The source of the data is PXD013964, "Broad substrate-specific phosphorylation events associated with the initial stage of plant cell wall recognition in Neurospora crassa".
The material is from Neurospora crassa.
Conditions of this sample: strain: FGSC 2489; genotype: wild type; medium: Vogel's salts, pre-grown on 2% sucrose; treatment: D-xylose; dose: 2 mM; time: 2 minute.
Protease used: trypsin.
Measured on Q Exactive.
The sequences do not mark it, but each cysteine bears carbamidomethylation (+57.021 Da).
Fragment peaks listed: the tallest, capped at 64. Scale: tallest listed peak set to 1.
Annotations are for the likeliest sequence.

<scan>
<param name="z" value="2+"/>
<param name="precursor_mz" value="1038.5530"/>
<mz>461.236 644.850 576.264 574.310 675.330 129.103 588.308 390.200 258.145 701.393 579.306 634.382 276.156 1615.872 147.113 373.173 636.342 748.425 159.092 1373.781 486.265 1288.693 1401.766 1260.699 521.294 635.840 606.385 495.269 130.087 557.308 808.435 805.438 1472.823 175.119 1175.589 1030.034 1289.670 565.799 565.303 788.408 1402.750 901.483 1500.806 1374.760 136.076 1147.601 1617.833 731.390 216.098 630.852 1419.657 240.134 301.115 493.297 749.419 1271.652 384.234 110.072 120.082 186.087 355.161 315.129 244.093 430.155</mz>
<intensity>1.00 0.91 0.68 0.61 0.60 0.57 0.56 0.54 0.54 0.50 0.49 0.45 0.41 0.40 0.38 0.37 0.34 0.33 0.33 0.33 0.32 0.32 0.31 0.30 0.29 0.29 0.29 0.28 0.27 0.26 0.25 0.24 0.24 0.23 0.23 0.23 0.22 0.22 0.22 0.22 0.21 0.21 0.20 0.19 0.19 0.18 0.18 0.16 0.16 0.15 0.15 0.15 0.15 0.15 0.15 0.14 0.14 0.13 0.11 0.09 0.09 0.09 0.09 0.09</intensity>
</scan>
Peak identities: 147.113: y1, 276.156: y2, 390.200: y3, 461.236: y4, 576.264: y5, 675.330: y6, 788.408: y7, 1271.652: y11, 636.342: y11^2, 384.234: b3, 521.294: b4, 634.382: b5, 748.425: b6, 805.438: b7, 495.269: b9^2, 1175.589: b10, 588.308: b10^2, 1288.693: b11, 644.850: b11^2, 1401.766: b12, 701.393: b12^2, 1615.872: b14, 808.435: b14^2, 129.103: y1-H2O, 130.087: y1-NH3, 258.145: y2-H2O, 373.173: y3-NH3, 731.390: b6-NH3, 486.265: b9-H2O^2, 579.306: b10-H2O^2, 635.840: b11-H2O^2, 493.297: a4, 606.385: a5, 1260.699: a11, 1373.781: a12, 1030.034: prec-NH3^2, 186.087: internal AN, 216.098: internal NE-CO, 244.093: internal NE, 301.115: internal DAN, 315.129: internal ANE, 430.155: internal DANE, 110.072: H immonium, 159.092: W immonium
Shortlist: {"RLNHINGPSWLIVDANEK": "almost certain, 99%"}
Modifications: none | Calculated monoisotopic mass: 2075.0912 Da | Explained intensity: 78% | Cleavages seen: 14 of 17 | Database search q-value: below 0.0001 | Species: Neurospora crassa